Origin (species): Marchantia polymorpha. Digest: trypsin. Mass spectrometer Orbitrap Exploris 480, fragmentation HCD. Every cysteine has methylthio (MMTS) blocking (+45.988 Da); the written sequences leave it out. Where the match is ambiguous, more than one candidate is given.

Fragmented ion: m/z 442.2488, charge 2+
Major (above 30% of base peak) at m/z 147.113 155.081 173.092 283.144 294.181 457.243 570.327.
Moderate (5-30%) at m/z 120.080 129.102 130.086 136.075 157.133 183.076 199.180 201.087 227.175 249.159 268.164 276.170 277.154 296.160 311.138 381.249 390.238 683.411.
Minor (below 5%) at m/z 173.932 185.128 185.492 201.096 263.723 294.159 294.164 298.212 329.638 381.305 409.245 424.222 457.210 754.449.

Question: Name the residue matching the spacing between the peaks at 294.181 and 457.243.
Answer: The spacing of 163.062 matches tyrosine (Y), whose residue mass is 163.063.

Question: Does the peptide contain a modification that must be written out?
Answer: No, there is none to report.

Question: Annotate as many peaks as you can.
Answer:
m/z 147.113: y1
m/z 294.181: y2
m/z 457.243: y3
m/z 570.327: y4
m/z 683.411: y5
m/z 754.449: y6
m/z 201.087: b2
m/z 129.102: y1-18
m/z 130.086: y1-17
m/z 276.170: y2-18
m/z 277.154: y2-17
m/z 183.076: b2-18
m/z 296.160: b3-18
m/z 409.245: b4-18
m/z 173.092: a2
m/z 157.133: internal AL-28
m/z 185.128: internal AL
m/z 199.180: internal LL-28
m/z 227.175: internal LL
m/z 283.144: internal YF-28
m/z 298.212: internal ALL
m/z 311.138: internal YF
m/z 390.238: internal LLY
m/z 424.222: internal LYF
m/z 120.080: immonium F
m/z 136.075: immonium Y

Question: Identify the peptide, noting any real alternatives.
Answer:
1. EALLYFK | 99%

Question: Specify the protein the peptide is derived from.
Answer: Protein kinase domain-containing protein (AXG93_2675s1090, A0A176VS45), residues 116 to 122; number of other genes with the same peptide: 1.

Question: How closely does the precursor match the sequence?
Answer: The m/z calculates to 442.2498, so the error is -2.3 ppm.

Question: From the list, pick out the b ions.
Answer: b2.